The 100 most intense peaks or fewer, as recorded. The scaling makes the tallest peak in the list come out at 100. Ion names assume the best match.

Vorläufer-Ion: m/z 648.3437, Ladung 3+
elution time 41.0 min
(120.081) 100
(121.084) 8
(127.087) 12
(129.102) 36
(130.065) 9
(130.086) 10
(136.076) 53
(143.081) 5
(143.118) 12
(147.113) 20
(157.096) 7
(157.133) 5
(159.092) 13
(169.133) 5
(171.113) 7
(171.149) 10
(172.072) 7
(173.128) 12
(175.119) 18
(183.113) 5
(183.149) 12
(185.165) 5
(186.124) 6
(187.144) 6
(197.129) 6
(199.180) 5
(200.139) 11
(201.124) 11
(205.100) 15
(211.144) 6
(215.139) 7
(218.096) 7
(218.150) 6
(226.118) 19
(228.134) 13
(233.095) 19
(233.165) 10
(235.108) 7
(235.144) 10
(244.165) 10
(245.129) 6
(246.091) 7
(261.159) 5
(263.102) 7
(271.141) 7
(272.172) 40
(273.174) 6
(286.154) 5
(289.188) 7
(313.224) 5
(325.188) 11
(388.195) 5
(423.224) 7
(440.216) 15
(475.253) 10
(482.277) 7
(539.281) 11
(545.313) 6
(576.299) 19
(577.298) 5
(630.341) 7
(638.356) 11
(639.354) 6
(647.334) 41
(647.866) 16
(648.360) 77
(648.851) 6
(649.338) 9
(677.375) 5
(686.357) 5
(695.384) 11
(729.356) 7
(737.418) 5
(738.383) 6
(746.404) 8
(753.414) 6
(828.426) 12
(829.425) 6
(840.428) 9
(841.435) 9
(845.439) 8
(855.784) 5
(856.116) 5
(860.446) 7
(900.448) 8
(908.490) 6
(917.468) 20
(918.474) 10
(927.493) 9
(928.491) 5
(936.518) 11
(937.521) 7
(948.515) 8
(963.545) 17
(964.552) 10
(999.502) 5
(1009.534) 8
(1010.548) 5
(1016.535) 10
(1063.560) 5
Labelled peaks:
120.081: F immonium
121.084: F immonium iso1
129.102: y1-H2O
130.086: y1-NH3
143.081: b2
147.113: y1
200.139: y2-H2O
201.124: y2-NH3
218.150: y2
271.141: int VGN
289.188: y3
325.188: int PQV
440.216: int PQVD
475.253: y5
539.281: int PQVDV
576.299: y6
577.298: y6 iso1
729.356: b7
746.404: y8
828.426: b8
829.425: b8 iso1
860.446: y9
900.448: y10-NH3
917.468: y10
918.474: y10 iso1
927.493: b9
928.491: b9 iso1
999.502: y11-NH3
1009.534: b10-NH3
1016.535: y11
Match: AAFPQVDVVVGNVATGEAAK
Confidence in the match: 0.99
Modifications: none; Precursor error: -3.5 ppm; Neutral mass: 1942.009 Da; Residues the ladder does not order: F3-D7, V13-A14, G16-E17

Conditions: The proteins underwent trypsin digestion. Instrument: Q Exactive HF; fragmentation: HCD.